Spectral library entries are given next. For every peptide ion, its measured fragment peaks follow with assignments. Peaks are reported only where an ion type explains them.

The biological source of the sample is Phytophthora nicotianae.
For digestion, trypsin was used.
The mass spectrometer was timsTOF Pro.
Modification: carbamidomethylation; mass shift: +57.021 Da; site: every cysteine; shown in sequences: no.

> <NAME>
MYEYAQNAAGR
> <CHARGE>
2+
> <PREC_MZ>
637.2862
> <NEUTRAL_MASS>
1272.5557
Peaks
267.118 20 "a2"
295.115 24 "b2"
374.217 6 "y4"
424.155 29 "b3"
488.261 24 "y5"
562.767 2 "y10-H2O^2"
587.220 13 "b4"
599.301 4 "y6-NH3"
616.323 38 "y6"
658.261 9 "b5"
687.358 75 "y7"
833.387 4 "y8-NH3"
850.420 87 "y8"
962.442 6 "y9-NH3"
971.404 5 "b8"
979.469 100 "y9"
1125.498 3 "y10-NH3"
1142.528 32 "y10"
1273.571 27 "prec"
ID confidence: 99%